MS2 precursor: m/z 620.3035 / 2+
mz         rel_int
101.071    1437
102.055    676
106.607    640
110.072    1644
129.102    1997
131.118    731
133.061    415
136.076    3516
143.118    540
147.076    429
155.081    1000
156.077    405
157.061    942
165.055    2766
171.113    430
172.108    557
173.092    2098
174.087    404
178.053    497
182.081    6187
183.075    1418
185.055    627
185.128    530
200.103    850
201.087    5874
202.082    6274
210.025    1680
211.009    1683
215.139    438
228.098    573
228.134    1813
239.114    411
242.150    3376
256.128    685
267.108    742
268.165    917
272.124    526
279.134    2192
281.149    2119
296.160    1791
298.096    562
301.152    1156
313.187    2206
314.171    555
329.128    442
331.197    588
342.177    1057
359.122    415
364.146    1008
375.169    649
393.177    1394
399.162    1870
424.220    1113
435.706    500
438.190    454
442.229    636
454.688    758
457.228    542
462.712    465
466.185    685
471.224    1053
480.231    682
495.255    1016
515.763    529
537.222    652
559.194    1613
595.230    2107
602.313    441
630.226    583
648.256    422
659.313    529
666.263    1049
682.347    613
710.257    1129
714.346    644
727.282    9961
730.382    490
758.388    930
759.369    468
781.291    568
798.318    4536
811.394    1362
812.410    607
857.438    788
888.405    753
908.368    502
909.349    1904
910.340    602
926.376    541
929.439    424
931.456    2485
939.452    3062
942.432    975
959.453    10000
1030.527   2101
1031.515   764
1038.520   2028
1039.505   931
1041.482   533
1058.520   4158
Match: SNVQERSSAVY
Estimated probability: 99%
Elemental formula: C51H82N16O20
Theoretical neutral mass: 1238.5891 Da
Share of listed intensity explained: 37%
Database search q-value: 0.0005
Organism: Homo sapiens
Neutral mass: 1238.592 Da
Residues whose order the peaks leave open: S1-N2, S7-A9
Fragment ions: 959.453 b9 | 202.082 b2 | 182.081 y1 | 1058.520 b10 | 136.076 imm(Y) | 939.452 y8 | 931.456 a9 | 281.149 y2 | 1030.527 a10 | 1038.520 y9 | 101.071 imm(Q) | 811.394 y7 | 301.152 b3 | 342.177 internal NVQ | 471.224 b9-H2O++ | 942.432 b9-NH3 | 480.231 b9++ | 102.055 imm(E) | 714.346 b6 | 185.055 b2-NH3 | 682.347 y6 | 435.706 b8-H2O++ | 174.087 a2

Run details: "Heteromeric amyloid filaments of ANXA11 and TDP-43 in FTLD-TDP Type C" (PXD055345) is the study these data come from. The material is from Homo sapiens. Conditions of this sample: material: prefrontal cortex, sarkosyl-insoluble filament extract; clinical group: FTLD-TDP type C; extract: sarkosyl-insoluble, chymotrypsin digest; fraction: 1. Proteins were digested with chymotrypsin. The spectra come from Q Exactive Plus, and fragmentation was by HCD.